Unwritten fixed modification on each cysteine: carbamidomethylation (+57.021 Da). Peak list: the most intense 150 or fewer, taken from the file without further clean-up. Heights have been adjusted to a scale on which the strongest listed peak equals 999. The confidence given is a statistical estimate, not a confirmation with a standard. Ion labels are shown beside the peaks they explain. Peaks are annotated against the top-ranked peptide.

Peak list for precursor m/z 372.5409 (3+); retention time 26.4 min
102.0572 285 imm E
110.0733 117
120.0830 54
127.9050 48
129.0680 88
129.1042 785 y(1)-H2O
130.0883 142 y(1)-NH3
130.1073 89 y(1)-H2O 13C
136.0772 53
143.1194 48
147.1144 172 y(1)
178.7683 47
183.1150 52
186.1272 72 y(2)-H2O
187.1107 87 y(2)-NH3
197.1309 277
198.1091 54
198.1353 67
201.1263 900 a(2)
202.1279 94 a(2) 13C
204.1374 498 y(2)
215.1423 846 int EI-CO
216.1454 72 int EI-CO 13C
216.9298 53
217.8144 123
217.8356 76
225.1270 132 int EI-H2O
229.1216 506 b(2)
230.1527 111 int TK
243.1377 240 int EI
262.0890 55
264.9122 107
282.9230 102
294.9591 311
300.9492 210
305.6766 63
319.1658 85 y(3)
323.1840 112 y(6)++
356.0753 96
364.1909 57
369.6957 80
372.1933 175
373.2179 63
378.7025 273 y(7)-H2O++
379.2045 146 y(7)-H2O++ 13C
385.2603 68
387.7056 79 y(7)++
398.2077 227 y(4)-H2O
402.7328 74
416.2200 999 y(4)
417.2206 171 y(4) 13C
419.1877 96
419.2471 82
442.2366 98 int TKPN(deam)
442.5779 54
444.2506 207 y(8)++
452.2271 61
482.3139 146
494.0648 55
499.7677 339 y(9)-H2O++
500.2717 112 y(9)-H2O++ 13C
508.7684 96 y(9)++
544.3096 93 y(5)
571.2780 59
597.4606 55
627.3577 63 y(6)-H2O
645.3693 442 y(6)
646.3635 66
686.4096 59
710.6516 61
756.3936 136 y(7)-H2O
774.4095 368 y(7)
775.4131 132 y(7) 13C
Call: VEIETKPN(deam)GK (99%)
PTMs: deamidation on N8
Calculated mass: 1114.5870 Da
Error: +12.4 ppm
Share of listed intensity explained: 73%
Backbone bonds with an ion: 9 of 9
From protein: DNA gyrase subunit A (gyrA, A0A2X0Q2P5)
Residues the ladder does not order: none

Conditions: The proteins had been digested by trypsin. Fragmentation: HCD; instrument: Q Exactive HF-X.